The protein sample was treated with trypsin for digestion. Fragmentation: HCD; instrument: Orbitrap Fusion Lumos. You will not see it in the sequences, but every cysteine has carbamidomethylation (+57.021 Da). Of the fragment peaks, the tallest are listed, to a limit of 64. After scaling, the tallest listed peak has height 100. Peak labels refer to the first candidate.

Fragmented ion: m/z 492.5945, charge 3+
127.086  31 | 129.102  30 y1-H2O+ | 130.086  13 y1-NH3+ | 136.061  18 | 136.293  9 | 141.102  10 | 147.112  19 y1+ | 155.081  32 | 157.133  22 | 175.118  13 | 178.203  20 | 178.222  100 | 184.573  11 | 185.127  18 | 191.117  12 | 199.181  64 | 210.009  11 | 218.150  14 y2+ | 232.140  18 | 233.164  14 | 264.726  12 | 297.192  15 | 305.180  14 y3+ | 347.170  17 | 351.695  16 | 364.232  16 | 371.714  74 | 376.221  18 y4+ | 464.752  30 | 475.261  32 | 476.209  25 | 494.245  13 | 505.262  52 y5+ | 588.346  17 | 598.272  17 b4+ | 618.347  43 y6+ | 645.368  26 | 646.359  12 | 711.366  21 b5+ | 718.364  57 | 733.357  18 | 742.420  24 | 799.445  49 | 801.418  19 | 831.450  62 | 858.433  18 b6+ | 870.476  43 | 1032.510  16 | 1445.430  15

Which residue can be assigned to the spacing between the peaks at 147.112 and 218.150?
The distance between the peaks is 71.038, which fits the residue mass of alanine (A), 71.037.

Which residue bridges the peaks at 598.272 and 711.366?
That is a gap of 113.094, so it matches leucine or isoleucine (L/I) (residue mass 113.084).

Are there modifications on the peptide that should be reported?
Modified: yes (a diglycine remnant of ubiquitin on K1).

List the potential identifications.
K(+114.04)HSMLFIEASAK
Estimated probability: 0.99
Lower-ranked matches: none found

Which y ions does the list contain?
y1, y2, y3, y4, y5 and y6.

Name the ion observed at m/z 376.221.
The ion y4+ accounts for m/z 376.221: the last 4 residues (ASAK), charge 1+.

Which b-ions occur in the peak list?
b4, b5 and b6.